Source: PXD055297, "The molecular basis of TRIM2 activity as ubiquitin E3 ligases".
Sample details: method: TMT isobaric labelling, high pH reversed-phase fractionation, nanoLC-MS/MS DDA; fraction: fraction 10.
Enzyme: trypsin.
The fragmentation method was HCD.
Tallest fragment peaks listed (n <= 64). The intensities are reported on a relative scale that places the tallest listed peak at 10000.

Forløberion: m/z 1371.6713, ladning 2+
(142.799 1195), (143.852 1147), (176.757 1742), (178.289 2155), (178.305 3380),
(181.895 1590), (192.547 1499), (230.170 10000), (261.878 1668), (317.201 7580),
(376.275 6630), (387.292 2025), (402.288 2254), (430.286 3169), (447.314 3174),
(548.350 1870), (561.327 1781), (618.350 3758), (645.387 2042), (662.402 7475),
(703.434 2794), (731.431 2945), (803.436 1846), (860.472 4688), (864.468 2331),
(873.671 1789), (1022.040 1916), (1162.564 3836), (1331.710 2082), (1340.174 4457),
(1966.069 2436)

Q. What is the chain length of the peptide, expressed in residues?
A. Length: 22 residues.

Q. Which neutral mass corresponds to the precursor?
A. The m/z less the proton mass (1.00728), all multiplied by 2, is 2741.328 Da.

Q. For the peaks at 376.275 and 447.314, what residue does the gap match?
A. Gap of 71.039 observed, consistent with residue mass 71.037 for alanine (A).

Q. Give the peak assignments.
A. 376.275 -> y1 +K[+229.1629], 447.314 -> y2 +A, 662.402 -> y4 +NT, 864.468 -> y6 +SD, 317.201 -> b1 +[+229.1629]-S, 430.286 -> b2 +I, 561.327 -> b3 +M, 618.350 -> b4 +G, 731.431 -> b5 +L, 860.472 -> b6 +E, 402.288 -> a2, 703.434 -> a5, 230.170 -> whole tag

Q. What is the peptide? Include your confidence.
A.
1) [+229.1629]-SIMGLEGEDEGAISM[+15.9949]LSDNTAK[+229.1629] 0.90

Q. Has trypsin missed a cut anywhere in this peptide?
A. The peptide contains none.

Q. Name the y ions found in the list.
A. y1, y2, y4 and y6.

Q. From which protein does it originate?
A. Sec1 family domain-containing protein 1 (SCFD1, Q8WVM8, Homo sapiens), residues 360 to 381; it is shared, with other genes numbering 1.

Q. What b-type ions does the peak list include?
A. b1, b2, b3, b4, b5 and b6.